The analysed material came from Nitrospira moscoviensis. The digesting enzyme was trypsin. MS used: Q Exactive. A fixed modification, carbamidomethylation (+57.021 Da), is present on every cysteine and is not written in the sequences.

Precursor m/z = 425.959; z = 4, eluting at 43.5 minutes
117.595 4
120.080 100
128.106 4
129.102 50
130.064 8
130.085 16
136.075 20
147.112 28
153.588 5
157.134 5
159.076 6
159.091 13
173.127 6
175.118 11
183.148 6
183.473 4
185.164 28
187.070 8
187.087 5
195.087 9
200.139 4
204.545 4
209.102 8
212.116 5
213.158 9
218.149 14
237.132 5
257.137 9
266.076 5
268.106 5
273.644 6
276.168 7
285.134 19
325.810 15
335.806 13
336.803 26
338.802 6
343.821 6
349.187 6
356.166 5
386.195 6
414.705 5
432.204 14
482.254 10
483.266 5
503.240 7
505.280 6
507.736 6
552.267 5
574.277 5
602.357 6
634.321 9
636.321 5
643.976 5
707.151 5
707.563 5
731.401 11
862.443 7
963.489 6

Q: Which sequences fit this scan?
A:
#1 FFHAALDAGHEGVMAK | near certain

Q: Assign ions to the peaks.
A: 120.080 (immonium F), 129.102 (y1-H2O), 147.112 (y1), 130.085 (y1-NH3), 218.149 (y2), 432.204 (b3), 634.321 (y6), 503.240 (b4), 505.280 (y5), 349.187 (y3), 386.195 (y7++), 507.736 (y10++), 414.705 (y8++), 574.277 (b5), 200.139 (y2-H2O)

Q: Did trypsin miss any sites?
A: No, none.

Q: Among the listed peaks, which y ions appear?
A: y1, y2, y3, y5, y6, y7, y8 and y10.

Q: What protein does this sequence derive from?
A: Probable DNA ligase (lig, A0A0K2GHU0), residues 346 to 361.

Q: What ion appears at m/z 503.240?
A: The m/z 503.240 peak is b4, meaning the first 4 residues (FFHA), charge 1+.